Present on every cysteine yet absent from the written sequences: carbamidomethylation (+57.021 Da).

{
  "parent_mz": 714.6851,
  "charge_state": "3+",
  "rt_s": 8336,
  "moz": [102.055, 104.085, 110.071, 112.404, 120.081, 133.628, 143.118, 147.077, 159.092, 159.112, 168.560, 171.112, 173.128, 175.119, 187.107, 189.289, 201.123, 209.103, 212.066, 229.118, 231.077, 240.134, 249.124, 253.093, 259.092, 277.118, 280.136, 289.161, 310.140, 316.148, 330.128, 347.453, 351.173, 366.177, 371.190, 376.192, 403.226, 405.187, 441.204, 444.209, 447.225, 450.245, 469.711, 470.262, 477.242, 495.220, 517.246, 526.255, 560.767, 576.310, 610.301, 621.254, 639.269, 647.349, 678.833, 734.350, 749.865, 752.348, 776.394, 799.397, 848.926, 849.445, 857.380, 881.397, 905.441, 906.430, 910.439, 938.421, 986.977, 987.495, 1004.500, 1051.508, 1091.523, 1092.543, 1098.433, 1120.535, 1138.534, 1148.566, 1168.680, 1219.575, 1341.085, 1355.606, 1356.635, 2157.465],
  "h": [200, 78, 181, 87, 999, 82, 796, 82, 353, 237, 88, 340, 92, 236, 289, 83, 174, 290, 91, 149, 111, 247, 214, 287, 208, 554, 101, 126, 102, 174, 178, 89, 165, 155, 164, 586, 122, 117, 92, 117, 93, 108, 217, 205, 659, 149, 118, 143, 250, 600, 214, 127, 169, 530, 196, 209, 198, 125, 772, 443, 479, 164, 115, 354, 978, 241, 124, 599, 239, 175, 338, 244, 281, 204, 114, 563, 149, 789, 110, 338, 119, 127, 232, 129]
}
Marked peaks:
immonium E 102.055
immonium H 110.071
int(GL-CO) 143.118
int(SV-CO) 159.112
int(GL) 171.112
int(SL-CO) 173.128
y1 175.119
int(SV) 187.107
int(SL) 201.123
int(VE) 229.118
b2 253.093
int(EE) 259.092
y2 289.161
int(SVE) 316.148
int(EEA) 330.128
b3 366.177
y3 376.192
b8²⁺ 441.204
y8-H2O²⁺ 444.209
b9²⁺ 469.711
y4 477.242
b4 495.220
b10-H2O²⁺ 517.246
b10²⁺ 526.255
b11-H2O²⁺ 560.767
y5 576.310
b12-H2O²⁺ 610.301
b6-H2O 621.254
b6 639.269
y6 647.349
b7-H2O 734.350
b7 752.348
y7 776.394
b8 881.397
y8 905.441
b9 938.421
y9 1004.500
b10 1051.508
y10 1091.523
b11-H2O 1120.535
b11 1138.534
b12-H2O 1219.575
Call: DHIEGSLEGLSVEEAVTSNR 0.99
Explained intensity: 59%
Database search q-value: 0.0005
Neutral mass: 2141.033 Da

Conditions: The material is from Physcomitrium patens. Sample details: material: protonema; treatment: low light; mixed genotypes: wild type background (plastid roGFP2 sensor line) and gr1 knockout. Proteolysis: trypsin. Instrument: Q Exactive (fragmentation by HCD).